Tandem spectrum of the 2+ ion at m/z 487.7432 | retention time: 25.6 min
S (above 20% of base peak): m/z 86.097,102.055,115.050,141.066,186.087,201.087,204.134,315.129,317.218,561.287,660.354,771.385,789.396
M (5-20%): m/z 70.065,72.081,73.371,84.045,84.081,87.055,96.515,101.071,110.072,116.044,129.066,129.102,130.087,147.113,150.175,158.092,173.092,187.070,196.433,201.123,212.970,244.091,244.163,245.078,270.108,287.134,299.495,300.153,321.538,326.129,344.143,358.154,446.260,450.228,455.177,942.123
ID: GGAEVDELGK [very strong, 99%]
Formula: C40H67N11O17
Monoisotopic mass: 973.4716 Da
Matched intensity: 79%
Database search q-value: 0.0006
From protein: Phosphatidylethanolamine-binding protein 1 (PEBP1, P13696)
Observed mass: 973.472 Da
Termini: one end was not made by the enzyme
Stretches of unproven order: none
Peak identities:
72.081: imm V
84.045: imm E-H2O
84.081: imm K-NH3
86.097: imm L/I
87.055: a2+
101.071: internal-GA-CO
102.055: imm E
115.050: b2+
129.066: internal-GA
129.102: y1-H2O+
130.087: y1-NH3+
147.113: y1+
158.092: a3+
173.092: internal-AE-CO
186.087: b3+
201.087: internal-AE
204.134: y2+
245.078: internal-DE
287.134: a4+
300.153: internal-AEV
315.129: b4+
317.218: y3+
344.143: internal-EVD
446.260: y4+
450.228: y9-H2O++
561.287: y5+
660.354: y6+
771.385: y7-H2O+
789.396: y7+

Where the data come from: In terms of species, the sample is from Bos taurus. Experimental condition: strain: German Holstein; material: kidney cortex and medulla; medium: total mixed ration, 15% crude protein. enzyme=trypsin. MS/MS acquired on Q Exactive HF.